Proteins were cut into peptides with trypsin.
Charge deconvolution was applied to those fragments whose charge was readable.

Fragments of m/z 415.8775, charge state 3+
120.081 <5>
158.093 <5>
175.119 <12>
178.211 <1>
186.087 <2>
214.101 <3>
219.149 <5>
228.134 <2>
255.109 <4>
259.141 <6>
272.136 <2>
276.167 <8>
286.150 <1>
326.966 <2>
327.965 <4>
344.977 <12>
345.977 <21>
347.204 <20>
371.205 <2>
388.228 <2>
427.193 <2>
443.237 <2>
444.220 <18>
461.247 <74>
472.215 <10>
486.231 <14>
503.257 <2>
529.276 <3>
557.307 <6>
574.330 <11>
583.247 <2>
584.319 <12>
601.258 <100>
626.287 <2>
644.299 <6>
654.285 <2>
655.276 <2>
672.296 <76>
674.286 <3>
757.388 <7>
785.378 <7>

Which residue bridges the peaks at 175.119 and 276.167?
The residue matching the gap of 101.048 is threonine (T), residue mass 101.048.

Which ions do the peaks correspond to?
158.09 y1-NH3+ | 175.12 y1+ | 186.09 NA internal | 228.13 LN internal | 255.11 b2-NH3+ | 259.14 y2-NH3+ | 272.14 b2+ | 276.17 y2+ | 347.20 y3+ | 371.21 b3+ | 443.24 y4-H2O+ | 444.22 y4-NH3+ | 461.25 y4+ | 486.23 b4+ | 557.31 y5-NH3+ | 574.33 y5+ | 583.25 b5-H2O+ | 601.26 b5+ | 644.30 a6+ | 654.29 b6-H2O+ | 672.30 b6+ | 757.39 a7+ | 785.38 b7+

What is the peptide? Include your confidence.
{"DRVN(deam)DALNATR": 0.99}

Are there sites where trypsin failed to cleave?
1 in total, after R2.

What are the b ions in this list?
b2, b3, b4, b5, b6 and b7.

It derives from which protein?
Heat shock protein 60 (Hsp60, A0A2H1WYZ7, Spodoptera frugiperda), residues 417 to 427; it is shared, with other genes numbering 5.